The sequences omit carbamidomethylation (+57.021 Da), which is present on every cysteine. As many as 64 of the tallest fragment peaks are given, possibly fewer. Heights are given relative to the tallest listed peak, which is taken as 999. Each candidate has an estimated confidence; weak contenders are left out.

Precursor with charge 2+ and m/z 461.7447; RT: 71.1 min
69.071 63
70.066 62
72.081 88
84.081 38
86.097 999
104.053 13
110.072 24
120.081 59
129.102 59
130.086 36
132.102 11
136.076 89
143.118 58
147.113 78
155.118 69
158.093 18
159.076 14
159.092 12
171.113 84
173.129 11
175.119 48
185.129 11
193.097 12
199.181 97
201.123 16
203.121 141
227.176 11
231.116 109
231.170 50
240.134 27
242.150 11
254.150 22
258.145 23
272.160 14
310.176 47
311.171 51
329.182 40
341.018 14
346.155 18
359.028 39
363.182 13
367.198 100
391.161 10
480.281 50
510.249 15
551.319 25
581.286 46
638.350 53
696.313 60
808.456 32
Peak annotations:
immonium L/I 86.097
a2 199.181
y6 696.313
immonium F 120.081
y1 175.119
y5 581.286
y1-NH3 158.093
y3-NH3 346.155
y4 510.249
immonium M 104.053
y3 363.182
b2 227.176
internal DAFG 391.161
Sequences that fit:
1. IIDAFGMR, 85%
2. something else, 15%
PTMs: none | Matched intensity: 46% | Cleavages seen: 5 of 7 | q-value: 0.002 | Stretches of unproven order: G6-M7

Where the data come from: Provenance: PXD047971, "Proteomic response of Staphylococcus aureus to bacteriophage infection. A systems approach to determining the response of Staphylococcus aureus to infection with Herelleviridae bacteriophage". Taxon: Staphylococcus aureus. Sample details: strain: SA191REV (sequence type 239); material: cells; medium: LB. Enzymatic digestion was performed using trypsin. The data come from Q Exactive HF.